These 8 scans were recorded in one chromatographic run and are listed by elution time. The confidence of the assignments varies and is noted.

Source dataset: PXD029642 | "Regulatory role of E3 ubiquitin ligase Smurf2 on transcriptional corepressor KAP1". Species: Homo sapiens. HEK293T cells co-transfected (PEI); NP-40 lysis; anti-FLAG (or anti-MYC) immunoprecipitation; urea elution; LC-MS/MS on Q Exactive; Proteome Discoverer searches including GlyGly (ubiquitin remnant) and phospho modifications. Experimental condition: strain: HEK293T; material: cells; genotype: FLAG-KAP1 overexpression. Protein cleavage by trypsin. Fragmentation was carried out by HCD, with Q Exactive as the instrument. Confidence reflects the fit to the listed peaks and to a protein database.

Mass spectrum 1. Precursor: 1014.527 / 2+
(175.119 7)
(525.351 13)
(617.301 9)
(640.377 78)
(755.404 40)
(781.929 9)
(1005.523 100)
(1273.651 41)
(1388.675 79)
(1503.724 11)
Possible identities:
* GRVLVN(deam)DAQKVTEGQQER - 0.90
Peak assignments:
(175.119 7) "y1"
(525.351 13) "b5"
(617.301 9) "y5"
(640.377 78) "b6"
(755.404 40) "b7"
(781.929 9) "unassigned"
(1005.523 100) "precursor-H2O^2"
(1273.651 41) "y11"
(1388.675 79) "y12"
(1503.724 11) "unassigned"

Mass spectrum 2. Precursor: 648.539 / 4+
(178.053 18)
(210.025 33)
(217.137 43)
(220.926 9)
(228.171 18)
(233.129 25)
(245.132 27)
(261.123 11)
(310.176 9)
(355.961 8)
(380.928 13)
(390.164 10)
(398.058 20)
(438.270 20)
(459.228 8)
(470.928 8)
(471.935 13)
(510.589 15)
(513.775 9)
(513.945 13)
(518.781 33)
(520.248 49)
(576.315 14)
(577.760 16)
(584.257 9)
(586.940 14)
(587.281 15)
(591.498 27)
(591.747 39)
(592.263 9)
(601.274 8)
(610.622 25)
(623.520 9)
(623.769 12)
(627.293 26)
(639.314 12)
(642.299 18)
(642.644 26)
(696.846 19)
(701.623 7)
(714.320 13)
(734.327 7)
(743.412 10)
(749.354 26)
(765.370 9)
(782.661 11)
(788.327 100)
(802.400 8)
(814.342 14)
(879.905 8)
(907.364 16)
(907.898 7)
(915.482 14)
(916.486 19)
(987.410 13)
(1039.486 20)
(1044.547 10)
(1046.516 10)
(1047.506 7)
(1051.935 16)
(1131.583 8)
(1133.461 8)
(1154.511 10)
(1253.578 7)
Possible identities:
* VKPYEC(cam)SVC(cam)GKDYMC(cam)HSSLNR at M+1 - 0.90
Peak assignments:
(178.053 18) "unassigned"
(210.025 33) "unassigned"
(217.137 43) "unassigned"
(220.926 9) "unassigned"
(228.171 18) "b2"
(233.129 25) "unassigned"
(245.132 27) "unassigned"
(261.123 11) "unassigned"
(310.176 9) "unassigned"
(355.961 8) "unassigned"
(380.928 13) "unassigned"
(390.164 10) "unassigned"
(398.058 20) "unassigned"
(438.270 20) "unassigned"
(459.228 8) "unassigned"
(470.928 8) "unassigned"
(471.935 13) "unassigned"
(510.589 15) "unassigned"
(513.775 9) "unassigned"
(513.945 13) "unassigned"
(518.781 33) "unassigned"
(520.248 49) "unassigned"
(576.315 14) "y5"
(577.760 16) "unassigned"
(584.257 9) "y9^2"
(586.940 14) "unassigned"
(587.281 15) "unassigned"
(591.498 27) "y19^4"
(591.747 39) "y19^4 iso1"
(592.263 9) "unassigned"
(601.274 8) "unassigned"
(610.622 25) "unassigned"
(623.520 9) "y20^4"
(623.769 12) "y20^4 iso1"
(627.293 26) "unassigned"
(639.314 12) "unassigned"
(642.299 18) "unassigned"
(642.644 26) "unassigned"
(696.846 19) "unassigned"
(701.623 7) "y17^3"
(714.320 13) "unassigned"
(734.327 7) "y12^2"
(743.412 10) "unassigned"
(749.354 26) "unassigned"
(765.370 9) "unassigned"
(782.661 11) "unassigned"
(788.327 100) "y19^3"
(802.400 8) "unassigned"
(814.342 14) "y13^2"
(879.905 8) "unassigned"
(907.364 16) "unassigned"
(907.898 7) "unassigned"
(915.482 14) "unassigned"
(916.486 19) "unassigned"
(987.410 13) "y16^2"
(1039.486 20) "unassigned"
(1044.547 10) "unassigned"
(1046.516 10) "unassigned"
(1047.506 7) "unassigned"
(1051.935 16) "y17^2"
(1131.583 8) "unassigned"
(1133.461 8) "y18^2"
(1154.511 10) "unassigned"
(1253.578 7) "unassigned"

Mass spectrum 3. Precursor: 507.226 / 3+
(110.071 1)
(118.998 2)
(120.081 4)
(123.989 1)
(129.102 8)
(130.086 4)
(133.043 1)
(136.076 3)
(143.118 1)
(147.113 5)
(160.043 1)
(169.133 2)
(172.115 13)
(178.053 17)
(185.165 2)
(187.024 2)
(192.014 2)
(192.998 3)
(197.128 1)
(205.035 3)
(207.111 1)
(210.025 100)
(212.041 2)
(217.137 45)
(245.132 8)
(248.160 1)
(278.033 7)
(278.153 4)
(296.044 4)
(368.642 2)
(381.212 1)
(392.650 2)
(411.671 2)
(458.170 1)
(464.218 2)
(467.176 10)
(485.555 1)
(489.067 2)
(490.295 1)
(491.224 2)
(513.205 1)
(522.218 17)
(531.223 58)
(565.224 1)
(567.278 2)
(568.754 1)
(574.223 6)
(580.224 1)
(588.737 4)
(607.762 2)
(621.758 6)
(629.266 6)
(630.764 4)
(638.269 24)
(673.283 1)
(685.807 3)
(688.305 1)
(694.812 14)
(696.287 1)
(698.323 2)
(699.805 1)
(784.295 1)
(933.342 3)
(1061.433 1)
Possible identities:
* MIVDPVEPHGEMK and a calcium ion in place of two protons (+37.947 Da), position not fixed by the fragments - 0.90
Peak assignments:
(110.071 1) "immonium H"
(118.998 2) "unassigned"
(120.081 4) "unassigned"
(123.989 1) "unassigned"
(129.102 8) "y1-H2O"
(130.086 4) "y1-NH3"
(133.043 1) "unassigned"
(136.076 3) "unassigned"
(143.118 1) "unassigned"
(147.113 5) "y1"
(160.043 1) "unassigned"
(169.133 2) "internal PV-CO"
(172.115 13) "unassigned"
(178.053 17) "unassigned"
(185.165 2) "unassigned"
(187.024 2) "unassigned"
(192.014 2) "unassigned"
(192.998 3) "unassigned"
(197.128 1) "internal PV"
(205.035 3) "unassigned"
(207.111 1) "unassigned"
(210.025 100) "unassigned"
(212.041 2) "unassigned"
(217.137 45) "a2"
(245.132 8) "b2"
(248.160 1) "unassigned"
(278.033 7) "unassigned"
(278.153 4) "y2"
(296.044 4) "unassigned"
(368.642 2) "unassigned"
(381.212 1) "unassigned"
(392.650 2) "unassigned"
(411.671 2) "unassigned"
(458.170 1) "unassigned"
(464.218 2) "y4"
(467.176 10) "unassigned"
(485.555 1) "unassigned"
(489.067 2) "unassigned"
(490.295 1) "unassigned"
(491.224 2) "unassigned"
(513.205 1) "unassigned"
(522.218 17) "y9-H2O^2"
(531.223 58) "y9^2"
(565.224 1) "unassigned"
(567.278 2) "unassigned"
(568.754 1) "unassigned"
(574.223 6) "unassigned"
(580.224 1) "y10-NH3^2"
(588.737 4) "y10^2"
(607.762 2) "unassigned"
(621.758 6) "b11^2"
(629.266 6) "y11-H2O^2"
(630.764 4) "unassigned"
(638.269 24) "y11^2"
(673.283 1) "unassigned"
(685.807 3) "y12-H2O^2"
(688.305 1) "unassigned"
(694.812 14) "y12^2"
(696.287 1) "unassigned"
(698.323 2) "y6"
(699.805 1) "unassigned"
(784.295 1) "unassigned"
(933.342 3) "unassigned"
(1061.433 1) "y9"

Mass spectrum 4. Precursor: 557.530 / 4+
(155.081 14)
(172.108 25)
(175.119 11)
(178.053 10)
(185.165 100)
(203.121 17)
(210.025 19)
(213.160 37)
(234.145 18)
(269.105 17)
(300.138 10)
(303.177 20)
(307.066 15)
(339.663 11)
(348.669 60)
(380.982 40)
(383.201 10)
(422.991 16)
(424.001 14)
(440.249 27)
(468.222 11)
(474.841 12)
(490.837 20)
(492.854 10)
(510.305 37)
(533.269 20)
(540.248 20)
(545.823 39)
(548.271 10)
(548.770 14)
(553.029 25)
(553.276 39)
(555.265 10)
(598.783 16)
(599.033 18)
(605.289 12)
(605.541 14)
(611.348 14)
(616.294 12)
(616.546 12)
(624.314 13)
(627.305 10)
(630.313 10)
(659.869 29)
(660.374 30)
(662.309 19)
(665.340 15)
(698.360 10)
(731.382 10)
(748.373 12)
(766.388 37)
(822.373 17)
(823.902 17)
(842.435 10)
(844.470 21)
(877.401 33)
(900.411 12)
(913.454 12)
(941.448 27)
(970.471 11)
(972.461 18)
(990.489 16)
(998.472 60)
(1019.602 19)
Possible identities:
* HSDKLN(deam)GNLEKISQETEQR - 0.98
Peak assignments:
(155.081 14) "unassigned"
(172.108 25) "unassigned"
(175.119 11) "y1"
(178.053 10) "unassigned"
(185.165 100) "unassigned"
(203.121 17) "unassigned"
(210.025 19) "unassigned"
(213.160 37) "unassigned"
(234.145 18) "unassigned"
(269.105 17) "unassigned"
(300.138 10) "unassigned"
(303.177 20) "y2"
(307.066 15) "unassigned"
(339.663 11) "b6-H2O^2"
(348.669 60) "b6^2"
(380.982 40) "unassigned"
(383.201 10) "unassigned"
(422.991 16) "unassigned"
(424.001 14) "unassigned"
(440.249 27) "unassigned"
(468.222 11) "b4"
(474.841 12) "unassigned"
(490.837 20) "unassigned"
(492.854 10) "unassigned"
(510.305 37) "unassigned"
(533.269 20) "y4"
(540.248 20) "unassigned"
(545.823 39) "unassigned"
(548.271 10) "unassigned"
(548.770 14) "unassigned"
(553.029 25) "precursor-H2O^4"
(553.276 39) "precursor-NH3^4"
(555.265 10) "b10^2"
(598.783 16) "unassigned"
(599.033 18) "unassigned"
(605.289 12) "unassigned"
(605.541 14) "unassigned"
(611.348 14) "unassigned"
(616.294 12) "unassigned"
(616.546 12) "unassigned"
(624.314 13) "y10^2"
(627.305 10) "unassigned"
(630.313 10) "unassigned"
(659.869 29) "unassigned"
(660.374 30) "unassigned"
(662.309 19) "y5"
(665.340 15) "unassigned"
(698.360 10) "unassigned"
(731.382 10) "unassigned"
(748.373 12) "unassigned"
(766.388 37) "y13^2"
(822.373 17) "unassigned"
(823.902 17) "y14^2"
(842.435 10) "unassigned"
(844.470 21) "unassigned"
(877.401 33) "y7"
(900.411 12) "unassigned"
(913.454 12) "unassigned"
(941.448 27) "unassigned"
(970.471 11) "unassigned"
(972.461 18) "unassigned"
(990.489 16) "y8"
(998.472 60) "unassigned"
(1019.602 19) "unassigned"

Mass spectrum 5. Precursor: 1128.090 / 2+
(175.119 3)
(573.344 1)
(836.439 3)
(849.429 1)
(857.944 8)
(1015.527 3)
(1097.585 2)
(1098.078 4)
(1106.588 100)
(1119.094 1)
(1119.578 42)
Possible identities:
* VLVNDAQK(carb)VTEGQQERLER - 0.20
* (carb)-VLVNDAQKVTEGQQERLER - 0.15
Positional isomers that this scan does not fully resolve.
Peak assignments (first sequence):
(175.119 3) "y1"
(573.344 1) "y4"
(836.439 3) "unassigned"
(849.429 1) "y14-NH3^2"
(857.944 8) "y14^2"
(1015.527 3) "y8"
(1097.585 2) "unassigned"
(1098.078 4) "unassigned"
(1106.588 100) "unassigned"
(1119.094 1) "precursor-H2O^2"
(1119.578 42) "precursor-NH3^2"

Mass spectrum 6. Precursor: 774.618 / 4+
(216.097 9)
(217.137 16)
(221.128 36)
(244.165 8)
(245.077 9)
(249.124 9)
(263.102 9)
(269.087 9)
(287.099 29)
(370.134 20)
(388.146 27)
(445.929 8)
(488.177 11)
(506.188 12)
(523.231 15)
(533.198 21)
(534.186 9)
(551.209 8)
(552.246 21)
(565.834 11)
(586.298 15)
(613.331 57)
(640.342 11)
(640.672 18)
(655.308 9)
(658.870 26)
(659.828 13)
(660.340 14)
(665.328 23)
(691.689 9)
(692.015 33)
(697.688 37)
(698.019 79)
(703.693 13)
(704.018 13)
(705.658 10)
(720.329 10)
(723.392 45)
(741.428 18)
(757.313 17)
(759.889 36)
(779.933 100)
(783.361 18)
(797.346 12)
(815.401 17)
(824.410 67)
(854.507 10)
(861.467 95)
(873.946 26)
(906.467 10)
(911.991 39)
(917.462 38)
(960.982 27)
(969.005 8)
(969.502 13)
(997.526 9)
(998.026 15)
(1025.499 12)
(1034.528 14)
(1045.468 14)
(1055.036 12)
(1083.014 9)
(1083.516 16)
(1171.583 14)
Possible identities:
* TFKYDQFDESSVESLFHQQILSSC(cam)AK at M+1 - 0.99
Peak assignments:
(216.097 9) "unassigned"
(217.137 16) "unassigned"
(221.128 36) "a2"
(244.165 8) "unassigned"
(245.077 9) "unassigned"
(249.124 9) "b2"
(263.102 9) "unassigned"
(269.087 9) "unassigned"
(287.099 29) "unassigned"
(370.134 20) "unassigned"
(388.146 27) "unassigned"
(445.929 8) "unassigned"
(488.177 11) "unassigned"
(506.188 12) "internal DQFD"
(523.231 15) "b8^2"
(533.198 21) "unassigned"
(534.186 9) "unassigned"
(551.209 8) "unassigned"
(552.246 21) "y5"
(565.834 11) "unassigned"
(586.298 15) "y10^2"
(613.331 57) "unassigned"
(640.342 11) "unassigned"
(640.672 18) "unassigned"
(655.308 9) "b5"
(658.870 26) "unassigned"
(659.828 13) "y11^2"
(660.340 14) "unassigned"
(665.328 23) "y6"
(691.689 9) "unassigned"
(692.015 33) "unassigned"
(697.688 37) "unassigned"
(698.019 79) "unassigned"
(703.693 13) "unassigned"
(704.018 13) "unassigned"
(705.658 10) "unassigned"
(720.329 10) "unassigned"
(723.392 45) "unassigned"
(741.428 18) "unassigned"
(757.313 17) "unassigned"
(759.889 36) "y13^2"
(779.933 100) "unassigned"
(783.361 18) "b6"
(797.346 12) "unassigned"
(815.401 17) "y14-H2O^2"
(824.410 67) "y14^2"
(854.507 10) "unassigned"
(861.467 95) "unassigned"
(873.946 26) "y15^2"
(906.467 10) "y8"
(911.991 39) "unassigned"
(917.462 38) "y16^2"
(960.982 27) "y17^2"
(969.005 8) "unassigned"
(969.502 13) "unassigned"
(997.526 9) "unassigned"
(998.026 15) "unassigned"
(1025.499 12) "y18^2"
(1034.528 14) "y9"
(1045.468 14) "b8"
(1055.036 12) "unassigned"
(1083.014 9) "y19^2"
(1083.516 16) "y19^2 iso1"
(1171.583 14) "y10"

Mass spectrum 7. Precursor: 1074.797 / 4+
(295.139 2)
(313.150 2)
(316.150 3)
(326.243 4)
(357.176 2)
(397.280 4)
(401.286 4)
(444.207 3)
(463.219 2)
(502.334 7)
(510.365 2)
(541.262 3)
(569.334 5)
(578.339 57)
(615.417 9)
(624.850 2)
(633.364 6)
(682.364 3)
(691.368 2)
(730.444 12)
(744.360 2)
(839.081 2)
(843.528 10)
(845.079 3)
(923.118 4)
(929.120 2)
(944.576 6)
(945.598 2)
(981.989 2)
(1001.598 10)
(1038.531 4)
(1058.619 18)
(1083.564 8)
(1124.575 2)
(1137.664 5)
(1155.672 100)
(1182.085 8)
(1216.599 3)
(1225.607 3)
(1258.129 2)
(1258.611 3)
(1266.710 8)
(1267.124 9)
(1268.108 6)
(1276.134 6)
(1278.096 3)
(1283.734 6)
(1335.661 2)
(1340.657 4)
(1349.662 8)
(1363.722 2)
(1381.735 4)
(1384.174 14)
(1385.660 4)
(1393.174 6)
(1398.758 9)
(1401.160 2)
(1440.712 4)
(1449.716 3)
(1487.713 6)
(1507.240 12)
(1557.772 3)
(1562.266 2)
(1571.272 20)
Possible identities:
* VLLALFC(cam)HEPC(triox)RPLHQLATDSTFSLDQPGGTLDLTLIR - 0.85
Peak assignments:
(295.139 2) "unassigned"
(313.150 2) "internal PGGT"
(316.150 3) "internal SLD"
(326.243 4) "b3"
(357.176 2) "internal LDQ"
(397.280 4) "b4"
(401.286 4) "y3"
(444.207 3) "internal SLDQ"
(463.219 2) "internal FSLD"
(502.334 7) "y4"
(510.365 2) "b5"
(541.262 3) "internal PGGTLD"
(569.334 5) "y11-H2O^2"
(578.339 57) "y11^2"
(615.417 9) "y5"
(624.850 2) "unassigned"
(633.364 6) "y12-H2O^2"
(682.364 3) "unassigned"
(691.368 2) "y13-NH3^2"
(730.444 12) "y6"
(744.360 2) "b12^2"
(839.081 2) "unassigned"
(843.528 10) "y7"
(845.079 3) "unassigned"
(923.118 4) "unassigned"
(929.120 2) "b24^3"
(944.576 6) "y8"
(945.598 2) "unassigned"
(981.989 2) "b16^2"
(1001.598 10) "y9"
(1038.531 4) "b17^2"
(1058.619 18) "y10"
(1083.564 8) "b9"
(1124.575 2) "b19^2"
(1137.664 5) "y11-H2O"
(1155.672 100) "y11"
(1182.085 8) "b20^2"
(1216.599 3) "b21-H2O^2"
(1225.607 3) "b21^2"
(1258.129 2) "unassigned"
(1258.611 3) "unassigned"
(1266.710 8) "y12-NH3"
(1267.124 9) "b22-H2O^2"
(1268.108 6) "unassigned"
(1276.134 6) "b22^2"
(1278.096 3) "unassigned"
(1283.734 6) "y12"
(1335.661 2) "unassigned"
(1340.657 4) "b23-H2O^2"
(1349.662 8) "b23^2"
(1363.722 2) "unassigned"
(1381.735 4) "y13-NH3"
(1384.174 14) "b24-H2O^2"
(1385.660 4) "unassigned"
(1393.174 6) "b24^2"
(1398.758 9) "y13"
(1401.160 2) "unassigned"
(1440.712 4) "b25-H2O^2"
(1449.716 3) "b25^2"
(1487.713 6) "b12"
(1507.240 12) "b26^2"
(1557.772 3) "unassigned"
(1562.266 2) "b27-H2O^2"
(1571.272 20) "b27^2"

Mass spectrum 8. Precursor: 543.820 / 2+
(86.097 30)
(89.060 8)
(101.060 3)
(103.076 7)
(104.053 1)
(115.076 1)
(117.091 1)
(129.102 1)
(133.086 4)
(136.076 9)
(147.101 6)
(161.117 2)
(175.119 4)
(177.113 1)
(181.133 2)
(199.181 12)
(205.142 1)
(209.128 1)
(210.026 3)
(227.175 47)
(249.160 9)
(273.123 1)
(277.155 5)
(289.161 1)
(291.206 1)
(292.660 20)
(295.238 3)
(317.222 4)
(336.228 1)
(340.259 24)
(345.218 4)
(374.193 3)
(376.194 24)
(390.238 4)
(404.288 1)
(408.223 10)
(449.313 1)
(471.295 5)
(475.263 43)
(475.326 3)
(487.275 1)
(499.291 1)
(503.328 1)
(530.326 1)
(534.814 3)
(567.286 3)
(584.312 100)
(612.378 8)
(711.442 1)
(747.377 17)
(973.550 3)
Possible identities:
* IIQ(deam)MPTKVR - 0.30
Peak assignments:
(86.097 30) "immonium L/I"
(89.060 8) "unassigned"
(101.060 3) "unassigned"
(103.076 7) "unassigned"
(104.053 1) "immonium M"
(115.076 1) "unassigned"
(117.091 1) "unassigned"
(129.102 1) "unassigned"
(133.086 4) "unassigned"
(136.076 9) "unassigned"
(147.101 6) "unassigned"
(161.117 2) "unassigned"
(175.119 4) "y1"
(177.113 1) "unassigned"
(181.133 2) "unassigned"
(199.181 12) "a2"
(205.142 1) "unassigned"
(209.128 1) "unassigned"
(210.026 3) "unassigned"
(227.175 47) "b2"
(249.160 9) "unassigned"
(273.123 1) "unassigned"
(277.155 5) "unassigned"
(289.161 1) "unassigned"
(291.206 1) "unassigned"
(292.660 20) "unassigned"
(295.238 3) "unassigned"
(317.222 4) "unassigned"
(336.228 1) "unassigned"
(340.259 24) "unassigned"
(345.218 4) "unassigned"
(374.193 3) "unassigned"
(376.194 24) "unassigned"
(390.238 4) "unassigned"
(404.288 1) "unassigned"
(408.223 10) "unassigned"
(449.313 1) "unassigned"
(471.295 5) "unassigned"
(475.263 43) "unassigned"
(475.326 3) "unassigned"
(487.275 1) "y8^2"
(499.291 1) "unassigned"
(503.328 1) "y4"
(530.326 1) "unassigned"
(534.814 3) "precursor-H2O^2"
(567.286 3) "b5-NH3"
(584.312 100) "b5"
(612.378 8) "unassigned"
(711.442 1) "unassigned"
(747.377 17) "unassigned"
(973.550 3) "y8"